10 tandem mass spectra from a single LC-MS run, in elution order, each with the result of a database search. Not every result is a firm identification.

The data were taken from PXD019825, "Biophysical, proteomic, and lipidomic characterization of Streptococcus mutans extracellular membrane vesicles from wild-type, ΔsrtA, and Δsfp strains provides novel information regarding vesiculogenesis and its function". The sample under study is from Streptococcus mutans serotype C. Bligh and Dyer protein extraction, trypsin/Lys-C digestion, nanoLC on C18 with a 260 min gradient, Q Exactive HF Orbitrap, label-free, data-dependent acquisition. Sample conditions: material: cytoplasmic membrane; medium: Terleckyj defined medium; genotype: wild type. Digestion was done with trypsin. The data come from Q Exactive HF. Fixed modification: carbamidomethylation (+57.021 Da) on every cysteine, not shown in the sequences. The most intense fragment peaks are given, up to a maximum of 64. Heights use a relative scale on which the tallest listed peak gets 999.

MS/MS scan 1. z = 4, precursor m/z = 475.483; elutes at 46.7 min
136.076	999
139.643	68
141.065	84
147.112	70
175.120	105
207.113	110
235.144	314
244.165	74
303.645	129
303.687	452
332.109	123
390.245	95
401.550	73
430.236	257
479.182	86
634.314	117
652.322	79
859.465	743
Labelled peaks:
y1: 175.120
y3: 390.245
y5: 634.314
y7: 859.465
y7^2+: 430.236
y11^2+: 652.322
a2: 235.144
int. TDD: 332.109
immonium Y: 136.076
Suggested sequence: VYADFTDDIPKEDSKR, 0.90

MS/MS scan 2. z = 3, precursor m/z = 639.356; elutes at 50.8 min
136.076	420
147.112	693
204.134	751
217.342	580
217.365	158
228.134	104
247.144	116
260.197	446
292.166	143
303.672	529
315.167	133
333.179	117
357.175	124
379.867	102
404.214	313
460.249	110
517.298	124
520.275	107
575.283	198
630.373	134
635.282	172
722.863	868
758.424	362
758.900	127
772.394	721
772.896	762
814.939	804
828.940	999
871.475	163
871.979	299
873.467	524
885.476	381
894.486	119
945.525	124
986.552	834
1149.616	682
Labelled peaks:
y1: 147.112
y2: 260.197
b5: 635.282
b12^2+: 722.863
b13^2+: 772.394
b14^2+: 828.940
b15^2+: 885.476
y15-H2O^2+: 871.475
y15-NH3^2+: 871.979
int. QVS: 315.167
immonium Y: 136.076
b13^2+ 13C: 772.896
Suggested sequence: REGYELQVSRPEVIIK, 0.90
Looks chimeric with: KYIDQLLAEGK/2 at m/z 639.36, with y2 204.134, b2 292.166, y3 333.179, y4 404.214, y5 517.298, b4 520.275, y8 873.467, y9 986.552, y10 1149.616

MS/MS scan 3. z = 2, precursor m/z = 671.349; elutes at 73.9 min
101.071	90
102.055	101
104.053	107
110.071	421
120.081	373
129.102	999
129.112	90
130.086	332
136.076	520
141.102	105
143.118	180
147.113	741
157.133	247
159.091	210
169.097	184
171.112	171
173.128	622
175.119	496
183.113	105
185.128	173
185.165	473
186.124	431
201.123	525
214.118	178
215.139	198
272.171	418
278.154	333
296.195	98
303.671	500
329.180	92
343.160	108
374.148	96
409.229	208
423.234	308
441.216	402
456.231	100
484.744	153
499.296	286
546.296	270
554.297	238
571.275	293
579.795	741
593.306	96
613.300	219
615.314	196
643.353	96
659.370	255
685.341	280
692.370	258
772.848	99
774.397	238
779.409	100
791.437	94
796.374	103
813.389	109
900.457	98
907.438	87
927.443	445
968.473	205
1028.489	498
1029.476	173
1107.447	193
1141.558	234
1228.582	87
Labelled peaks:
y1: 147.113
y2: 278.154
y3: 441.216
y4: 554.297
y5: 685.341
y7: 927.443
y8: 1028.489
b2: 201.123
y1-H2O: 129.102
y1-NH3: 130.086
y6-NH3: 796.374
b2-H2O: 183.113
b3-H2O: 296.195
a2: 173.128
int. LTN: 329.180
int. NQM: 374.148
immonium Q: 101.071
immonium M: 104.053
immonium Y: 136.076
Suggested sequence: LSLTNQMLYMK, 0.99

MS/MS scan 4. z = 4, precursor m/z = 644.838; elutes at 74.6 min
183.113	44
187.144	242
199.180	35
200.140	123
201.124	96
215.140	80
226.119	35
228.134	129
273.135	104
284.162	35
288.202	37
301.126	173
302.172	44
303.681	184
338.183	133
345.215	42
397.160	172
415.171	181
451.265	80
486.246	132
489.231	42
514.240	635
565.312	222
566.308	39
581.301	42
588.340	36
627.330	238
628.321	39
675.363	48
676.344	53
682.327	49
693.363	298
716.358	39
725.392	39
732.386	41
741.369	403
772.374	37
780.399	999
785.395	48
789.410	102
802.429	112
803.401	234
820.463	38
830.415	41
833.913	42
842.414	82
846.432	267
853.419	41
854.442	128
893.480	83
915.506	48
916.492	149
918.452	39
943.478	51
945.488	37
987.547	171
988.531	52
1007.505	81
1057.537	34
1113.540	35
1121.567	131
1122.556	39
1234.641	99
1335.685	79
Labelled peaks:
y2: 338.183
y3: 451.265
y4: 565.312
y5: 693.363
y6: 780.399
y7: 893.480
y9: 1121.567
y10: 1234.641
y11: 1335.685
b2: 301.126
b3: 415.171
b4: 514.240
b5: 627.330
b6: 741.369
b7: 854.442
b10: 1113.540
b14^2+: 785.395
b15^2+: 842.414
y5-NH3: 676.344
y15-NH3^2+: 853.419
b3-H2O: 397.160
b15-NH3^2+: 833.913
a2: 273.135
a4: 486.246
int. IS-H2O: 183.113
int. TL-CO: 187.144
int. IN-CO: 200.140
int. IS: 201.124
int. TL: 215.140
int. IN: 228.134
Suggested sequence: HYNVINISGDKTLNNLSQNLYR, 0.99
Looks chimeric with: DFKPDTVIAVGGGSALDAAK/3 at m/z 644.67, with y7 675.363, y8 732.386, y9 789.410, y10 846.432

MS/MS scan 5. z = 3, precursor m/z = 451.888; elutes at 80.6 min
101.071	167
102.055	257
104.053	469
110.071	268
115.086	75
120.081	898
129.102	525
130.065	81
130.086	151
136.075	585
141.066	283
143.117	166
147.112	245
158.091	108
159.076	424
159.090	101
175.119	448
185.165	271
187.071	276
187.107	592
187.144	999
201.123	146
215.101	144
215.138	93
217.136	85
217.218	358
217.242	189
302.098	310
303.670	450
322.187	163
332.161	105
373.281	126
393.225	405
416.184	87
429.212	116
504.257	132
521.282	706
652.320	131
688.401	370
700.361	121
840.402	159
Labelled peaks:
y1: 175.119
y2: 322.187
y3: 393.225
y4: 521.282
y5: 652.320
y7: 840.402
b2: 187.071
b3: 302.098
y1-NH3: 158.091
y4-NH3: 504.257
a2: 159.076
immonium Q: 101.071
immonium E: 102.055
immonium M: 104.053
immonium F: 120.081
Suggested sequence: GEDVLSTMQAFR, 0.99

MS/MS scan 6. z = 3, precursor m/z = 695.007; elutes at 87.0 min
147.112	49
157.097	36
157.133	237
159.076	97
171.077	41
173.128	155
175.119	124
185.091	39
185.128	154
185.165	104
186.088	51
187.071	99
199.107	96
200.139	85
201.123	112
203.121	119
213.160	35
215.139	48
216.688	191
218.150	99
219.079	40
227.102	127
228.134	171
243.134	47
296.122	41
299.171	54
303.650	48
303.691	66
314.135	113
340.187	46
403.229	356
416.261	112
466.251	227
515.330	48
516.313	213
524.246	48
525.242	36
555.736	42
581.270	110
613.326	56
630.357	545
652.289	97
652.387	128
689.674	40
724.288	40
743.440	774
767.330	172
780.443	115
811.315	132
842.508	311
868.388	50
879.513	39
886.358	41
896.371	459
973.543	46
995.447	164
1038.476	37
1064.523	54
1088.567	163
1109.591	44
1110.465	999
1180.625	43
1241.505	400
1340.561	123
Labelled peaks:
y1: 147.112
y2: 218.150
y4: 403.229
y5: 516.313
y6: 630.357
y7: 743.440
y8: 842.508
y9: 973.543
y10: 1088.567
b2: 187.071
b5: 524.246
b6: 581.270
b8: 767.330
b9: 896.371
b10: 995.447
b11: 1110.465
b11^2+: 555.736
b12: 1241.505
b13: 1340.561
y2-H2O: 200.139
y2-NH3: 201.123
y6-NH3: 613.326
a2: 159.076
int. AI-CO: 157.133
int. AI: 185.128
int. VI-CO: 185.165
int. GQ: 186.088
int. VI: 213.160
int. IN: 228.134
int. IGQ: 299.171
Suggested sequence: DAISHGADEVDMVINIGQAK, 0.99

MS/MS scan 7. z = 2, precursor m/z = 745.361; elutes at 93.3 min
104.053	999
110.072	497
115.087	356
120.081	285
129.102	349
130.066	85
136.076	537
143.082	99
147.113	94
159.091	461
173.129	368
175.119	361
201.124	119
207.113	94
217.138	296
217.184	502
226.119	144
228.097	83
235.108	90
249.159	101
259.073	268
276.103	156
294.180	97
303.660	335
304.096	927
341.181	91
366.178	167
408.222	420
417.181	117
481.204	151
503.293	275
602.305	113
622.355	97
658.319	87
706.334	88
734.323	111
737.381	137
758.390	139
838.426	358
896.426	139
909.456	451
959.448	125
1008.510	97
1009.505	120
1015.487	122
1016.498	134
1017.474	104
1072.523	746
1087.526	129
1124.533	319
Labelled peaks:
y1: 175.119
y5: 503.293
y8: 896.426
y9: 1009.505
y10: 1124.533
b3: 366.178
b4: 481.204
a2: 201.124
immonium M: 104.053
immonium H: 110.072
immonium F: 120.081
Suggested sequence: DIHDLFMDTGLGR, 0.90

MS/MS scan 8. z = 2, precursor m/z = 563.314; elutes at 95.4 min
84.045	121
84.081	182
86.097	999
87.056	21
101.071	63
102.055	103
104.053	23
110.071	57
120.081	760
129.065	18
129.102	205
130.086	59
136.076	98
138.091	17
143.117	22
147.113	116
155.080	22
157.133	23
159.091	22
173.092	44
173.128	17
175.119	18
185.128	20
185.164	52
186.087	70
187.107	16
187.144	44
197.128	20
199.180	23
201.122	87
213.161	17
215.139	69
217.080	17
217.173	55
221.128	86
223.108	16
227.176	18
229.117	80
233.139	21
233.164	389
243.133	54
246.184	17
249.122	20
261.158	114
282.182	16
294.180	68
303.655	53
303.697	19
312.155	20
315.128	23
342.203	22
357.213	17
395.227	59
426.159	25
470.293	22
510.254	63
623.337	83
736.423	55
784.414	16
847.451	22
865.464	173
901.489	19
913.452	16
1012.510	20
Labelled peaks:
y1: 147.113
y2: 294.180
y3: 395.227
y4: 510.254
y5: 623.337
y6: 736.423
y7: 865.464
b2: 261.158
y1-H2O: 129.102
y1-NH3: 130.086
y7-H2O: 847.451
a2: 233.164
int. II-CO: 199.180
int. ID-CO: 201.122
int. LE-CO: 215.139
int. DT: 217.080
int. TF-CO: 221.128
int. II: 227.176
int. ID: 229.117
int. LE: 243.133
int. TF: 249.122
int. IID: 342.203
immonium E-H2O: 84.045
immonium K-NH3: 84.081
immonium L/I: 86.097
immonium E: 102.055
immonium F: 120.081
Suggested sequence: FLEIIDTFK, 0.99

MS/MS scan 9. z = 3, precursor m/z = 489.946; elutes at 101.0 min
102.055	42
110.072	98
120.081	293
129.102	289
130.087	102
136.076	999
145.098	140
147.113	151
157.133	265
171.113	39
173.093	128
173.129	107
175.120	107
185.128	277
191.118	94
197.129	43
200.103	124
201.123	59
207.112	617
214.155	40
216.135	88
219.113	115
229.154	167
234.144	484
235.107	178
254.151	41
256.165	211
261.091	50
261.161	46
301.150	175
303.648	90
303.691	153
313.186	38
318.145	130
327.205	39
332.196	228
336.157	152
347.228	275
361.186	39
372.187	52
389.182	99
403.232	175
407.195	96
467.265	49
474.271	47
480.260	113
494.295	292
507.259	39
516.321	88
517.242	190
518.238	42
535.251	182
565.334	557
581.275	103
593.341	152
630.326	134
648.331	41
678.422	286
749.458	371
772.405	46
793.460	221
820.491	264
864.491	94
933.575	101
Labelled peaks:
y1: 147.113
y2: 234.144
y3: 347.228
y4: 494.295
y5: 565.334
y6: 678.422
y7: 749.458
y8: 820.491
y9: 933.575
b2: 235.107
b3: 336.157
b4: 407.195
b5: 535.251
b6: 648.331
y1-H2O: 129.102
y1-NH3: 130.087
y2-H2O: 216.135
b3-H2O: 318.145
b4-H2O: 389.182
b5-H2O: 517.242
b6-H2O: 630.326
b8-H2O: 772.405
a2: 207.112
a5: 507.259
int. TA-CO: 145.098
int. IA-CO: 157.133
int. TA: 173.093
int. LS-CO: 173.129
int. IA: 185.128
int. AF-CO: 191.118
int. AQ: 200.103
int. LS: 201.123
int. AF: 219.113
int. IAA: 256.165
int. FL: 261.161
int. TAQ: 301.150
int. AQI: 313.186
int. AALA: 327.205
int. LAF: 332.196
int. ALAF: 403.232
immonium F: 120.081
immonium Y: 136.076
Suggested sequence: AYTAQIAALAFLSK, 0.99

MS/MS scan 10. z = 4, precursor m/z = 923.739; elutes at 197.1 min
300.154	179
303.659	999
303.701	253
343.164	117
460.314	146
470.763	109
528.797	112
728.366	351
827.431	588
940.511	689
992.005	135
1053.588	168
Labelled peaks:
y4: 460.314
y18^2+: 992.005
b7: 728.366
b8: 827.431
b9: 940.511
b10: 1053.588
int. LEG: 300.154
Suggested sequence: TPVGEMIVILEGAATNIDQALNDLTHSDLTVTVLK, 0.60